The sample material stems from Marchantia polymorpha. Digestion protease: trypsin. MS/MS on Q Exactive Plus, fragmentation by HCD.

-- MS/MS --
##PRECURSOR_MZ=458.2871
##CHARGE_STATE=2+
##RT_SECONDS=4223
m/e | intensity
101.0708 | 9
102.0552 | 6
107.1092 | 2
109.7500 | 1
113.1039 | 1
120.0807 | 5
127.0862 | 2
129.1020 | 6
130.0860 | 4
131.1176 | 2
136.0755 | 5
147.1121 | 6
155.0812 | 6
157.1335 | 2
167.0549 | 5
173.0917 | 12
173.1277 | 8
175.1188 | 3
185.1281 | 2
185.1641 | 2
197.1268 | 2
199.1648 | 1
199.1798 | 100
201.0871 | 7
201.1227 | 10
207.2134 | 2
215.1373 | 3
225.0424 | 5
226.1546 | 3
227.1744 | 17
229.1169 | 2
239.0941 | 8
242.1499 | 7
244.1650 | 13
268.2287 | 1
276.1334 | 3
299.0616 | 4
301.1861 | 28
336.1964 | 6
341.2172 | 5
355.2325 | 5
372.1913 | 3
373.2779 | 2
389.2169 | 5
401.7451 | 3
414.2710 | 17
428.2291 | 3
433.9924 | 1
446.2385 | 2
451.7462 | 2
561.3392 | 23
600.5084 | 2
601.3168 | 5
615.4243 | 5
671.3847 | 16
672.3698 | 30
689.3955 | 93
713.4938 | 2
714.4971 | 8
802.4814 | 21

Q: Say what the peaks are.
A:
- y_1 +K, 147.1121
- y_2 +P, 244.1650
- y_3 +G, 301.1861
- y_4 +L, 414.2710
- y_5 +F, 561.3392
- y_6 +Q, 689.3955
- y_7 +I, 802.4814
- y_7++, 401.7451
- b_2 +LI, 227.1744
- b_3 +Q, 355.2325
- y_1-H2O, 129.1020
- y_1-NH3, 130.0860
- y_2-H2O, 226.1546
- y_6-NH3, 672.3698
- a_2, 199.1798
- internal-GP-CO, 127.0862
- internal-GP, 155.0812
- internal-IQ, 242.1499
- internal-QF, 276.1334
- internal-IQF, 389.2169
- internal-QFLG, 446.2385
- immonium Q, 101.0708
- immonium F, 120.0807

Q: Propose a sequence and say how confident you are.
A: LIQFLGPK
Probability correct: 0.99